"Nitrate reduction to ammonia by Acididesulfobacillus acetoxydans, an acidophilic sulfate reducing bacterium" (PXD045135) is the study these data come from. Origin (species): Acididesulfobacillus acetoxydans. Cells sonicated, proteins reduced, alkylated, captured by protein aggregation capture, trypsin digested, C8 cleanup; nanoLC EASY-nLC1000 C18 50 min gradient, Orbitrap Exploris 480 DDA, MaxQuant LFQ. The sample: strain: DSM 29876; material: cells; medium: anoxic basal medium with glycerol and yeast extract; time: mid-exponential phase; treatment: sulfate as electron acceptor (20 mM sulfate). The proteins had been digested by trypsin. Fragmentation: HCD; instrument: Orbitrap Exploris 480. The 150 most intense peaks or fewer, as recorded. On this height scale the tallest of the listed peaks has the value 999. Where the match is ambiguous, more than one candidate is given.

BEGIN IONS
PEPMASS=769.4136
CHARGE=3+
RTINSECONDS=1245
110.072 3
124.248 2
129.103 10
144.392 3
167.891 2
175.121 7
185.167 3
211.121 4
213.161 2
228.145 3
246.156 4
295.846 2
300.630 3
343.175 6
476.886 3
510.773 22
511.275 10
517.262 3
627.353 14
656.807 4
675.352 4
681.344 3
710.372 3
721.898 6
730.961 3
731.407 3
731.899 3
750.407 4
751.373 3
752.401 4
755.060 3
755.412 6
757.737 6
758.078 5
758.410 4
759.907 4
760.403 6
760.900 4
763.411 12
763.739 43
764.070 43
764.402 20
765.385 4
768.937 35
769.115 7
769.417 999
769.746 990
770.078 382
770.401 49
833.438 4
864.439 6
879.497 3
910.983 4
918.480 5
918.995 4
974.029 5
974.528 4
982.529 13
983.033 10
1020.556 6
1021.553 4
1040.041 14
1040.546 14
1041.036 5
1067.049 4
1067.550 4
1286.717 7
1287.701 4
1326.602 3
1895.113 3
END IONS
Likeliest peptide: ARDKGIGQVVFDRGGNIYQGR (90%)
Modifications: none
Error: +6.5 ppm
Backbone bonds with an ion: 9 of 20
Source protein: Large ribosomal subunit protein uL18 (rplR, A0A8S0XVA5)
Taxon: Acididesulfobacillus acetoxydans
Order taken from the database: A1-R2, G5-I6, G7-D12, G15-Y18, Q19-G20
Identified fragments: y1 = 175.12, b2-NH3 = 211.12, b2 = 228.15, b3 = 343.18, y9++ = 510.77, y9++ 13C = 511.28, b13++ = 721.90, b14++ = 750.41, p-H2O+++ = 763.41, p-NH3+++ = 763.74, p-NH3+++ 13C = 764.07, p-NH3+++ 13C2 = 764.40, p+++ = 769.42, p+++ 13C = 769.75, p+++ 13C2 = 770.08, y15++ = 833.44, y8 = 864.44, y17++ = 918.48, b18++ = 974.03, b18++ 13C = 974.53, y18++ = 982.53, y18++ 13C = 983.03, y9 = 1020.56, y9 13C = 1021.55, y19++ = 1040.04, y19++ 13C = 1040.55